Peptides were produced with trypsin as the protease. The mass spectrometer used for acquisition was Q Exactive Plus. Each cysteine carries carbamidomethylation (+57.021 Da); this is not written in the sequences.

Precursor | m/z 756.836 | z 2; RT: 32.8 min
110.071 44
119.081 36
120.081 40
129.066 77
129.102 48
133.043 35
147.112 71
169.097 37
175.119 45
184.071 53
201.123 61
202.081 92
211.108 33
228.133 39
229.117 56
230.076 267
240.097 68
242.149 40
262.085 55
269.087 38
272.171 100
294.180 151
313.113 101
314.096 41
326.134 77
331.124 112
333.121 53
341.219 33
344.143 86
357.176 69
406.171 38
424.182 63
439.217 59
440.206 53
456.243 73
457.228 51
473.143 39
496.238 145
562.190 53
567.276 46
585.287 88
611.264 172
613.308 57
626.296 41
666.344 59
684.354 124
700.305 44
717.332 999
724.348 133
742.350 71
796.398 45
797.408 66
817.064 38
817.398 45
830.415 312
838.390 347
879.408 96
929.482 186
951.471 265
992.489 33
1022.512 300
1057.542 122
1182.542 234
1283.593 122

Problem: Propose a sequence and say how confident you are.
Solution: {"NDTCALNLDSDFK": "almost certain"}

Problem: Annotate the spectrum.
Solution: y7 at 838.390 | y9 at 1022.512 | b2 at 230.076 | y8 at 951.471 | y10 at 1182.542 | y5 at 611.264 | y2 at 294.180 | y4 at 496.238 | y6 at 724.348 | y11 at 1283.593 | b3 at 331.124 | b3-H2O at 313.113 | a2 at 202.081 | LNLD internal at 456.243 | y1 at 147.112 | LD-CO internal at 201.123 | LD internal at 229.117 | TC internal at 262.085 | TCA internal at 333.121 | b5 at 562.190 | y1-H2O at 129.102 | b3-NH3 at 314.096 | F immonium at 120.081 | b4-H2O at 473.143 | LN internal at 228.133 | C(cam) immonium at 133.043 | LNL internal at 341.219

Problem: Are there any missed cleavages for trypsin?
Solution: None present.

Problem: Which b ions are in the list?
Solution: b2, b3 and b5.

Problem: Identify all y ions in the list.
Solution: y1, y2, y4, y5, y6, y7, y8, y9, y10 and y11.

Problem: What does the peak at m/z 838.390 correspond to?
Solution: Assignment for m/z 838.390: y7, i.e. the last 7 residues (NLDSDFK), charge 1+.